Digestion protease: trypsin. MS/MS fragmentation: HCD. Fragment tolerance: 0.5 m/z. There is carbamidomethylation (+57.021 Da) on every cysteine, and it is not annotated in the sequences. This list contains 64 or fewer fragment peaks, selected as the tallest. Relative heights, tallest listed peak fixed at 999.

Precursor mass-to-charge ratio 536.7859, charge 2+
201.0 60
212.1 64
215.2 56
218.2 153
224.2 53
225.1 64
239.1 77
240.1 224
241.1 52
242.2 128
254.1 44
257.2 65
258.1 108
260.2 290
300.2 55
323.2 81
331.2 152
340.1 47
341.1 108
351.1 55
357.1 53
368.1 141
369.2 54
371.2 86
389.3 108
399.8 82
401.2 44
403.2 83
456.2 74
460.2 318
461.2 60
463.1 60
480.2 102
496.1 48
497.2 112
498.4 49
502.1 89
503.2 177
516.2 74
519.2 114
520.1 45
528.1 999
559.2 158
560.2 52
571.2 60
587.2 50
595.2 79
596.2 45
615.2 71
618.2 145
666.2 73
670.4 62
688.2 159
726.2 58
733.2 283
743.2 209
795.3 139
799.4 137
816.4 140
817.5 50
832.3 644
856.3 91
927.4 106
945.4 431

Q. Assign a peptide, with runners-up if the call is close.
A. QQQEVAELK 0.99

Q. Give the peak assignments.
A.
m/z 239.1: b2-H2O
m/z 240.1: b2-NH3
m/z 242.2: y2-H2O
m/z 257.2: b2
m/z 260.2: y2
m/z 357.1: a3
m/z 368.1: b3-NH3
m/z 371.2: y3-H2O
m/z 389.3: y3
m/z 460.2: y4
m/z 461.2: y4 isotope
m/z 496.1: b4-H2O
m/z 497.2: b4-NH3
m/z 528.1: prec-H2O 2+
m/z 559.2: y5
m/z 560.2: y5 isotope
m/z 595.2: b5-H2O
m/z 666.2: b6-H2O
m/z 670.4: y6-H2O
m/z 688.2: y6
m/z 795.3: b7-H2O
m/z 799.4: y7-NH3
m/z 816.4: y7
m/z 817.5: y7 isotope
m/z 927.4: y8-NH3